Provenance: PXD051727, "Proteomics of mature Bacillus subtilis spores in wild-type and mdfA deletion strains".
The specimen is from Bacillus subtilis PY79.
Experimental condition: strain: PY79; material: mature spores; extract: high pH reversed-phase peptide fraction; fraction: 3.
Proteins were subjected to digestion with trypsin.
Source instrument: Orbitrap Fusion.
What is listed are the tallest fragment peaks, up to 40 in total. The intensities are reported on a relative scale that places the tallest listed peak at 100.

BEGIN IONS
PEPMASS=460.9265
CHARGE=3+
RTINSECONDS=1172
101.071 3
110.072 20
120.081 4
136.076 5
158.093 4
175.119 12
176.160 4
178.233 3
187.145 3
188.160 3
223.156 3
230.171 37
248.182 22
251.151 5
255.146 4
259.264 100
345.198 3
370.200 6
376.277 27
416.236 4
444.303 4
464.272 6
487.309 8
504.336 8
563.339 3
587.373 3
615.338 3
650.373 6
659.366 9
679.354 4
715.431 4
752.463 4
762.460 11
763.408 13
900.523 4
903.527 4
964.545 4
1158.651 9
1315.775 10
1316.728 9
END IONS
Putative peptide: HLHTLGAM[Oxidation]QK[TMT6plex] (likely)
Neutral mass: 1379.758 Da
Labelled peaks: y1 (376.28) | y2 (504.34) | b2 (251.15) | b6 (659.37) | y2-NH3 (487.31) | y3-CH4SO (587.37) | y5-CH4SO (715.43) | b3-H2O (370.20) | a2 (223.16) | Imm-Q (101.07) | Imm-H (110.07) | cleaved tag (230.17)